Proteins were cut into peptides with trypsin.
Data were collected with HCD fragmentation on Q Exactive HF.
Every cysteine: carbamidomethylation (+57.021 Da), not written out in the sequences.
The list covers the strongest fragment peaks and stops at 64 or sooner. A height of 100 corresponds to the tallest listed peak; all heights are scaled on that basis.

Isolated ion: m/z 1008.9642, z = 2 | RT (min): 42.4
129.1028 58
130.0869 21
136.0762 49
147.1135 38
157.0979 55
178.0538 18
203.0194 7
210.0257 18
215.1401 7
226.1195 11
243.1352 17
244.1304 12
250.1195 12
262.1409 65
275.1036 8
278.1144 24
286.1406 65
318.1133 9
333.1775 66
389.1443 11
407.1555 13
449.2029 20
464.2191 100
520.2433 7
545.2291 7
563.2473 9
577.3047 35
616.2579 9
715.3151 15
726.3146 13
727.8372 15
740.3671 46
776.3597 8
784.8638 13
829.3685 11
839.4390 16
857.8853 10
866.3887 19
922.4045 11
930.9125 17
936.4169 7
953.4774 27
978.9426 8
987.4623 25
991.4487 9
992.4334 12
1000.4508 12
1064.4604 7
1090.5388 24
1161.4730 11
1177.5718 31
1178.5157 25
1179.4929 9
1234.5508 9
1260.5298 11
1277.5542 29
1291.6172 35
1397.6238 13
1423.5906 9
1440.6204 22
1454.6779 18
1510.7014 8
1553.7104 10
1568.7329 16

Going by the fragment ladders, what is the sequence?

Taking the precursor at m/z 1008.9642 with its charge of 2+, we get a neutral mass of 2015.914 Da.

y-ion series, C-terminus onward, starting at 19.018 (water plus a proton):
y1 147.1135: +128.0957 = K
y2 262.1409: +115.0274 = D
y3 333.1775: +71.0366 = A
y4 464.2191: +131.0416 = M
y5 577.3047: +113.0856 = L/I
y6 740.3671: +163.0624 = Y
y7 839.4390: +99.0719 = V
y8 953.4774: +114.0384 = N
y9 1090.5388: +137.0614 = H
y10 1177.5718: +87.0330 = S
y11 1291.6172: +114.0454 = N
y12 1454.6779: +163.0607 = Y
y13 1568.7329: +114.0550 = N
From the final y ion to the full peptide (MH+): 448.19 = a gap, not read here

b series, read from the N-terminus, beginning at a proton (1.007):
b ion 157.0979: +156.0906 = tentatively R, or G + V, order unknown
b ion 286.1406: +129.0427 = E
b ion 449.2029: +163.0623 = Y
b ion 563.2473: +114.0444 = N
b ion 726.3146: +163.0673 = Y
b ion 1277.5542: +551.2396 = a gap, not read here
b ion 1440.6204: +163.0662 = Y
b ion 1553.7104: +113.0900 = L/I

Result: [gap 156.0906]EYNYNSHNVYLMADK, incomplete where a mass is shown. L stands for leucine or isoleucine, which have the same mass.

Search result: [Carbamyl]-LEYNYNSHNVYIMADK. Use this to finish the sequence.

[Carbamyl]-L accounts for the 156.0906 gap (calc. 156.090).
Whole peptide: calculated 2015.905 Da, measured 2015.914.

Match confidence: 0.85
Peak identities: 129.1028 a1; 130.0869 y1-NH3; 136.0762 Y immonium; 147.1135 y1; 157.0979 b1; 244.1304 y2-H2O; 250.1195 int. YN-CO; 262.1409 y2; 278.1144 int. YN; 286.1406 b2; 318.1133 int. MAD; 333.1775 y3; 389.1443 int. EYN-H2O; 407.1555 int. EYN; 449.2029 b3; 464.2191 y4; 563.2473 b4; 577.3047 y5; 726.3146 b5; 727.8372 y12 2+; 740.3671 y6; 776.3597 y13-NH3 2+; 784.8638 y13 2+; 839.4390 y7; 857.8853 y14-NH3 2+; 866.3887 y14 2+; 922.4045 y15-NH3 2+; 930.9125 y15 2+; 953.4774 y8; 1000.4508 precursor-NH3 2+; 1090.5388 y9; 1161.4730 b9-NH3; 1177.5718 y10; 1260.5298 b10-NH3; 1277.5542 b10; 1291.6172 y11; 1423.5906 b11-NH3; 1440.6204 b11; 1454.6779 y12; 1553.7104 b12; 1568.7329 y13